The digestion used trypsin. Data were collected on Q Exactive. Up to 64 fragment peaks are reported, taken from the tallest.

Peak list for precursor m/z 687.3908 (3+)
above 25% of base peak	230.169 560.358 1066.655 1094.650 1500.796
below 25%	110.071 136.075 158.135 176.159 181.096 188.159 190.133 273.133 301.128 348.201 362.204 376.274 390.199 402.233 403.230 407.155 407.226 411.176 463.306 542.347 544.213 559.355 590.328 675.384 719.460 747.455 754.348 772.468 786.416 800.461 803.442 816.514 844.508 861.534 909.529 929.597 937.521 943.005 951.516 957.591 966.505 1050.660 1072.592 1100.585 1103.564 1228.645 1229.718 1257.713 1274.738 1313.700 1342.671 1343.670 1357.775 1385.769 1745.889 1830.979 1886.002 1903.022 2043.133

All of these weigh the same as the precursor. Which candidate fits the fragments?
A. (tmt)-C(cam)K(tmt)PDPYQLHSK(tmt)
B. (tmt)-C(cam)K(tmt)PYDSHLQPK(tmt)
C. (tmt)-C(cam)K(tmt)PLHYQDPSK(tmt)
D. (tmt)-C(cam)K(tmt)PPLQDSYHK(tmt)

Candidate C.

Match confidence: very high, 99%
Interpreted peaks: 110.07 (Imm-H) | 136.08 (Imm-Y) | 230.17 (tag ion) | 273.13 (int(HY-CO)) | 301.13 (int(HY)) | 348.20 (int(PLH)) | 362.20 (a1) | 376.27 (y1) | 390.20 (b1) | 407.16 (int(YQD)) | 463.31 (y2) | 542.35 (y3-H2O) | 544.21 (int(HYQD)) | 560.36 (y3) | 675.38 (y4) | 719.46 (a2) | 747.46 (b2) | 754.35 (int(PLHYQD)) | 786.42 (y5-NH3) | 803.44 (y5) | 816.51 (a3) | 844.51 (b3) | 929.60 (a4) | 957.59 (b4) | 966.51 (y6) | 1066.66 (a5) | 1094.65 (b5) | 1103.56 (y7) | 1229.72 (a6) | 1257.71 (b6) | 1313.70 (y9) | 1357.78 (a7) | 1385.77 (b7) | 1500.80 (b8)